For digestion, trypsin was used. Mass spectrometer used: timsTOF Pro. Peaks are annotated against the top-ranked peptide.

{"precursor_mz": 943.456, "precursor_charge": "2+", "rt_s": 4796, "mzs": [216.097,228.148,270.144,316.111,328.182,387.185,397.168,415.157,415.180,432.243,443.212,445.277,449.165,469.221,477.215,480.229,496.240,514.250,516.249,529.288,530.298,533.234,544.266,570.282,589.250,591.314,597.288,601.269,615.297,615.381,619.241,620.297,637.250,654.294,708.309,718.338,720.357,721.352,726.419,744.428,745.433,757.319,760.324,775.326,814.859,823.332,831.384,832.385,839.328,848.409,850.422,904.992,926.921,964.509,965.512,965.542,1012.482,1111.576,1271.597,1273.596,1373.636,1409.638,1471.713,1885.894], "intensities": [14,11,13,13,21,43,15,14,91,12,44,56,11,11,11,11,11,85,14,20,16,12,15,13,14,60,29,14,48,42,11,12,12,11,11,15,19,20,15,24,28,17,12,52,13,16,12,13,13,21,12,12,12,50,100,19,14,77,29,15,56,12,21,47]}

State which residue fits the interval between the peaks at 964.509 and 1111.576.
The separation is 147.067, consistent with phenylalanine (F) at residue mass 147.068.

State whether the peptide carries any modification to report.
Yes. To be listed: carbamidomethylation on C7.

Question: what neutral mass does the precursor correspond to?
1884.897 Da [(m/z − 1.00728) × 2].

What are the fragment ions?
445.277 is y4, 615.381 is y6, 744.428 is y7, 964.509 is y9, 1111.576 is y10, 1271.597 is y11, 1471.713 is y13, 850.422 is y15²⁺, 415.180 is b4, 514.250 is b5, 615.297 is b6, 775.326 is b7, 726.419 is y7-H2O, 397.168 is b4-H2O, 496.240 is b5-H2O, 597.288 is b6-H2O, 757.319 is b7-H2O, 387.185 is a4, 1885.894 is precursor, 443.212 is internal DVEV

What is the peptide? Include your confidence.
ADVEVTC[Carbamidomethyl]FGYEGINAIK, probability 0.99

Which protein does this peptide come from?
Eukaryotic translation initiation factor 2 subunit alpha (tif211, P56286), residues 187 to 203.

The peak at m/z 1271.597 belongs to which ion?
For m/z 1271.597, the assignment is y11: the last 11 residues (CFGYEGINAIK), charge 1+.